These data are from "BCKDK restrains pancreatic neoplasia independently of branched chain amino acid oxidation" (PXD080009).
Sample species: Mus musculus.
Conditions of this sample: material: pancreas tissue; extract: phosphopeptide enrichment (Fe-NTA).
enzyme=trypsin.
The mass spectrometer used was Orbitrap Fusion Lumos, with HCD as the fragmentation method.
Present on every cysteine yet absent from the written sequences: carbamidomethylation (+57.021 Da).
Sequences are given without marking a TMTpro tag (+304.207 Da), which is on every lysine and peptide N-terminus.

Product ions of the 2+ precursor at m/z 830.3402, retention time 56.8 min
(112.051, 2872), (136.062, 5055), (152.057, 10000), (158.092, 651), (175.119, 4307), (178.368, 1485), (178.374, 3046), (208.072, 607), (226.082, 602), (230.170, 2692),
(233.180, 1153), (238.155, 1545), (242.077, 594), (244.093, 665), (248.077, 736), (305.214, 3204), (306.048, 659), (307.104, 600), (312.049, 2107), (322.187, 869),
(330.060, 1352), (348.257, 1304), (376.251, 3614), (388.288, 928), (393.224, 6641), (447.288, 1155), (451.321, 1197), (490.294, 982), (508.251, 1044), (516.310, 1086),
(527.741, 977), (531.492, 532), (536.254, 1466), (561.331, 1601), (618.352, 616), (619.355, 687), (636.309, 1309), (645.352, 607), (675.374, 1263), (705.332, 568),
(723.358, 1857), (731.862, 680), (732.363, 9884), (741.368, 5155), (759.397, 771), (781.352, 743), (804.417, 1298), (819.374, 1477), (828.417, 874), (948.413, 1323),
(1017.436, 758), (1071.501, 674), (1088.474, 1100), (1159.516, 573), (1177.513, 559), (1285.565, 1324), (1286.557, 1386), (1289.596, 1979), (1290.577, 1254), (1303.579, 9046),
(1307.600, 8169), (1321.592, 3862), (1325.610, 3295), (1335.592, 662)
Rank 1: AAS[+79.9663]ENS[+79.9663]QDAFR (near certain)
Mass error: -0.3 ppm
Intensity explained: 23%
Cleavages seen: 7 of 10
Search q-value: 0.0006
Protein: DNA-binding protein Ikaros (Ikzf1, Q03267)
Residues: 435-445
Protein's organism: Mus musculus
Order taken from the database: S3-S6
Matched peaks:
(112.051, 2872) none, (136.062, 5055) none, (152.057, 10000) none, (158.092, 651) y1-NH3, (175.119, 4307) y1, (178.368, 1485) none, (178.374, 3046) none, (208.072, 607) none, (226.082, 602) none, (230.170, 2692) none,
(233.180, 1153) none, (238.155, 1545) none, (242.077, 594) none, (244.093, 665) none, (248.077, 736) none, (305.214, 3204) intact tag, (306.048, 659) none, (307.104, 600) none, (312.049, 2107) none, (322.187, 869) y2,
(330.060, 1352) none, (348.257, 1304) a1, (376.251, 3614) b1, (388.288, 928) none, (393.224, 6641) y3, (447.288, 1155) b2, (451.321, 1197) none, (490.294, 982) none, (508.251, 1044) y4, (516.310, 1086) b3-H3PO4,
(527.741, 977) none, (531.492, 532) none, (536.254, 1466) none, (561.331, 1601) none, (618.352, 616) none, (619.355, 687) none, (636.309, 1309) y5, (645.352, 607) b4-H3PO4, (675.374, 1263) none, (705.332, 568) y6-H3PO4,
(723.358, 1857) none, (731.862, 680) none, (732.363, 9884) none, (741.368, 5155) none, (759.397, 771) b5-H3PO4, (781.352, 743) precursor-H3PO4(2+), (804.417, 1298) none, (819.374, 1477) y7-H3PO4, (828.417, 874) none, (948.413, 1323) y8-H3PO4,
(1017.436, 758) none, (1071.501, 674) none, (1088.474, 1100) none, (1159.516, 573) none, (1177.513, 559) none, (1285.565, 1324) none, (1286.557, 1386) none, (1289.596, 1979) none, (1290.577, 1254) none, (1303.579, 9046) none,
(1307.600, 8169) none, (1321.592, 3862) none, (1325.610, 3295) none, (1335.592, 662) none